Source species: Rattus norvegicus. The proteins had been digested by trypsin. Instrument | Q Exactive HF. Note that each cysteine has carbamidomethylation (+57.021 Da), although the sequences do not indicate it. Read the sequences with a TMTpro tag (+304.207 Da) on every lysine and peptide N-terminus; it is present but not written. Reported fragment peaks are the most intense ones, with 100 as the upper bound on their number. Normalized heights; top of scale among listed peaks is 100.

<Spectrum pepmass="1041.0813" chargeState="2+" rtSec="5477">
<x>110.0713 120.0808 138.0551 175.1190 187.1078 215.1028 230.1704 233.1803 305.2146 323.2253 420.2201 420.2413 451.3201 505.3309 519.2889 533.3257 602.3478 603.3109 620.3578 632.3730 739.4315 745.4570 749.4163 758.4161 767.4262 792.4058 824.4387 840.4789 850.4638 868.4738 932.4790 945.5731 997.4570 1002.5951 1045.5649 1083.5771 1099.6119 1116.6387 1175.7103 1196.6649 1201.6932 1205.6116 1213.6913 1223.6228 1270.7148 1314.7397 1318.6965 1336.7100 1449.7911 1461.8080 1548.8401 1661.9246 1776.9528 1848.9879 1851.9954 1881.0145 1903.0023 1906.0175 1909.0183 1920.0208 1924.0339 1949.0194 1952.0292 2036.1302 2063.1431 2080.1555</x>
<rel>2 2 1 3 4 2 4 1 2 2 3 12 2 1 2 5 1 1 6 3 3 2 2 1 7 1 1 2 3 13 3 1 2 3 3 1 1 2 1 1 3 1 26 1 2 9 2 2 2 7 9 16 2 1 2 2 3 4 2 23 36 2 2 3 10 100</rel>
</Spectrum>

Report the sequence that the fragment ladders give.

Precursor (2+) at m/z 1041.0813: neutral mass 2080.148 Da.

For the y series, read from the C-terminus and start from water plus a proton (19.018):
y1 175.1190: +156.1012 = R
y? 420.2201: +245.1011 = maybe M + N; order not shown
y? 519.2889: +99.0688 = V
y? 632.3730: +113.0841 = L/I
y? 745.4570: +113.0840 = L/I
y? 945.5731: +200.1161 = maybe L/I + S, or T + V; order not shown
y? 1002.5951: +57.0220 = G
y? 1116.6387: +114.0436 = N
y? 1213.6913: +97.0526 = P
y? 1314.7397: +101.0484 = T
y? 1461.8080: +147.0683 = F
y? 1548.8401: +87.0321 = S
Last y ion to MH+: 532.32 = maybe D + L/I, or E + V, or M + P, after taking off the terminal +304.21; order not shown

b series, read from the N-terminus, starting from a proton (1.007):
b1 420.2413: +419.2340 = D with the terminal +304.21
b2 533.3257: +113.0844 = L/I
b3 620.3578: +87.0321 = S
b4 767.4262: +147.0684 = F
b5 868.4738: +101.0476 = T
b? 1223.6228: +355.1490 = a gap that this step does not resolve
b? 1336.7100: +113.0872 = L/I
b? 1449.7911: +113.0811 = L/I

From b 1223.6228, y 945.5731 and the neutral mass: 87.03 = S

Partial sequence: DLSFTPNGSLLLV(245.1011 Da)R. L stands for leucine or isoleucine, which have the same mass.

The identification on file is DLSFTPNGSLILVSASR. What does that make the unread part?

Gap 245.1011 -> SAS (245.101)
Whole peptide: calculated 2080.149 Da, measured 2080.148.

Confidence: high
Peaks accounted for:
y1+ 175.1190
y4+ 420.2201
y5+ 519.2889
y6+ 632.3730
y7+ 745.4570
y9+ 945.5731
y10+ 1002.5951
y11+ 1116.6387
y12+ 1213.6913
y13+ 1314.7397
y14+ 1461.8080
y15+ 1548.8401
b1+ 420.2413
b2+ 533.3257
b3+ 620.3578
b4+ 767.4262
b5+ 868.4738
b9+ 1223.6228
b10+ 1336.7100
b11+ 1449.7911
y11-NH3+ 1099.6119
y12-NH3+ 1196.6649
b3-H2O+ 602.3478
b4-H2O+ 749.4163
b5-H2O+ 850.4638
b9-H2O+ 1205.6116
b10-H2O+ 1318.6965
a2+ 505.3309
a4+ 739.4315
a5+ 840.4789
imm. F 120.0808
tag ion 305.2146